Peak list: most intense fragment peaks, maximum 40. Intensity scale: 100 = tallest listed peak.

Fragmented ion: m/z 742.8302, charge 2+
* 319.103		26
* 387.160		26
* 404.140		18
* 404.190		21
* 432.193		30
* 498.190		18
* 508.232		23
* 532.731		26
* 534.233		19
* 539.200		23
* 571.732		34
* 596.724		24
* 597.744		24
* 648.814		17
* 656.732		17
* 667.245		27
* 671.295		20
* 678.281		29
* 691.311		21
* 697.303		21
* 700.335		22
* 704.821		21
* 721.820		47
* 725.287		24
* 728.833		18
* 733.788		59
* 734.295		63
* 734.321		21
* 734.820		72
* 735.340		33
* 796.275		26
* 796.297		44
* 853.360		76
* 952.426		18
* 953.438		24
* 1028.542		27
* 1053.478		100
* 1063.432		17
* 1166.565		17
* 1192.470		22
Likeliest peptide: M[+15.9949]GNITVDSSSGC[+57.0215]LK - high
Formula: C58H101N17O24S2
Calculated monoisotopic mass: 1483.6647 Da
Explained intensity: 25%
Cleavages seen: 4 of 13
Order taken from the database: M1-N3, D7-K14
Explained peaks: 319.103 b(3), 404.190 a(4), 432.193 b(4), 734.321 precursor-NH3^2, 853.360 y(8), 952.426 y(9), 1053.478 y(10), 1166.565 y(11)

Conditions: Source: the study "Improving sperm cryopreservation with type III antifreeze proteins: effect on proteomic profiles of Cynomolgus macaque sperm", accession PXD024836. Protein digestion was performed with trypsin. Data acquired on timsTOF Pro.